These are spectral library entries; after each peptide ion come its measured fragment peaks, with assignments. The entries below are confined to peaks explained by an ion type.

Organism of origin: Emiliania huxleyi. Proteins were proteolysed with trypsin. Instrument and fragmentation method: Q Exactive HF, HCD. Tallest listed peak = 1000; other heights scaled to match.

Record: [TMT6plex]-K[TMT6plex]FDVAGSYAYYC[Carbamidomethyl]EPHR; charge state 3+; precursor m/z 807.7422
110.07:86 = H immonium
136.08:231 = Y immonium
158.09:48 = y1-17
175.12:255 = y1
230.17:738 = intact tag
294.22:57 = b1^2
392.20:53 = y3-17
409.23:181 = y3
425.27:1000 = b3^2
474.80:79 = b4^2
510.32:69 = b5^2
538.83:101 = b6^2
573.34:114 = b7-18^2
582.35:113 = b7^2
587.43:37 = b1
654.87:47 = b8-18^2
663.88:54 = b8^2
699.40:68 = b9^2
849.52:55 = b3
861.37:57 = y6
1024.43:48 = y7
Confidence: 99%

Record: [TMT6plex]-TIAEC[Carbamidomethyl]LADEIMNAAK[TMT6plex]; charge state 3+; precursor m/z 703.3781
102.06:67 = E immonium
133.04:71 = C(cam) immonium
230.17:929 = intact tag
331.22:83 = b1
376.28:1000 = y1
444.30:183 = b2
447.31:764 = y2
515.34:245 = b3
518.35:213 = y3
615.37:65 = y4-17
632.39:226 = y4
644.38:249 = b4
763.43:124 = y5
804.41:282 = b5
917.50:100 = b6
988.54:77 = b7
Confidence: 99%

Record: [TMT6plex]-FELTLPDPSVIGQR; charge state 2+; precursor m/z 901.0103
120.08:280 = F immonium
157.10:47 = internal PS-28
158.09:73 = y1-17
167.08:117 = internal PS-18
169.10:56 = internal SV-18
175.12:276 = y1
185.09:79 = internal PS
186.09:68 = internal GQ
187.11:56 = internal SV
213.09:104 = internal PD
230.17:1000 = intact tag
266.15:176 = internal PSV-18
284.16:160 = internal PSV
299.17:37 = internal IGQ
343.17:35 = y3-17
349.24:149 = a1
377.24:236 = b1
397.24:56 = internal PSVI
456.26:58 = y4-17
478.29:172 = a2
506.28:553 = b2
591.37:64 = a3
619.37:277 = b3
692.42:34 = a4
702.40:157 = b4-18
720.41:240 = b4
738.43:70 = y7-18
739.41:45 = y7-17
756.44:921 = y7
815.49:95 = b5-18
833.50:108 = b5
1045.58:121 = b7
Confidence: 99%

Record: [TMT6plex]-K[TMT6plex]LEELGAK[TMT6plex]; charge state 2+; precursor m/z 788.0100
230.17:1000 = intact tag
376.28:195 = y1
430.29:23 = y2-17
447.31:51 = y2
504.33:69 = y3
559.43:48 = a1
587.43:153 = b1
617.42:76 = y4
672.52:25 = a2
700.51:39 = b2
728.45:17 = y5-18
746.46:34 = y5
829.55:79 = b3
875.50:29 = y6
930.60:36 = a4
958.60:76 = b4
988.59:60 = y7
1071.68:28 = b5
1128.70:23 = b6
1199.74:19 = b7
Confidence: 99%